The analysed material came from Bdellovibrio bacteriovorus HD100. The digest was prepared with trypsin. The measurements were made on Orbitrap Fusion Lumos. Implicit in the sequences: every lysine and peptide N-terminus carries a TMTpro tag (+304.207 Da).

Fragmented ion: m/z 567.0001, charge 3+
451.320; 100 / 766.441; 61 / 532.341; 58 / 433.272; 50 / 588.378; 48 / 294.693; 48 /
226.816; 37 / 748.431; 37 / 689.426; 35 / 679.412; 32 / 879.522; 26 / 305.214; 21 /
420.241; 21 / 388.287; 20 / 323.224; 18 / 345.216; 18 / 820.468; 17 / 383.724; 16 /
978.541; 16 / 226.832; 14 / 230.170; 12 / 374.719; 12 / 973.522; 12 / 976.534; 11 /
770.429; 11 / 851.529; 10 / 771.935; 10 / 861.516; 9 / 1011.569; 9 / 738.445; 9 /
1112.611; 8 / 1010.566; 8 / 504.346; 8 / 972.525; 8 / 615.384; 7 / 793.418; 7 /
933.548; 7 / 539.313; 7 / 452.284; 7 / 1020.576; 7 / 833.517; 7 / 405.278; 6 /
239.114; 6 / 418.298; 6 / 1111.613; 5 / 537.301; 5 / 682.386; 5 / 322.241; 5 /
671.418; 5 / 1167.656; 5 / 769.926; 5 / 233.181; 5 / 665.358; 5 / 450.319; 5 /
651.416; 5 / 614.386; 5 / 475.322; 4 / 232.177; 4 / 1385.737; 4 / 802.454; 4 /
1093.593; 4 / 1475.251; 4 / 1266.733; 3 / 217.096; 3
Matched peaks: y(1) (451.320); y(2) (588.378); y(2)^2 (294.693); y(3) (689.426); y(3)^2 (345.216); y(4) (820.468); y(5) (933.548); y(6) (1020.576); y(7) (1167.656); b(1) (433.272); b(2) (532.341); b(3) (679.412); b(4) (766.441); b(5) (879.522); b(6) (1010.566); b(7) (1111.613); y(3)-H2O (671.418); y(4)-H2O (802.454); b(4)-H2O (748.431); b(5)-H2O (861.516); b(7)-H2O (1093.593); a(1) (405.278); a(2) (504.346); a(3) (651.416); a(4) (738.445); a(5) (851.529); internal TH (239.114); whole tag (305.214); b(6)+i (1011.569)
Top hit: QVFSIMTHK - 0.99
PTMs: only the fixed ones | Chemical formula: C65[13C]14H129N15[15N]4O19S | Monoisotopic mass: 1697.9784 Da | Backbone bonds with an ion: 8 of 8 | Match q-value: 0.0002 | From protein: Polysialic acid capsule expression protein (kpsF, Q6MPN9) | Position in protein: 219-227 | Order taken from the database: none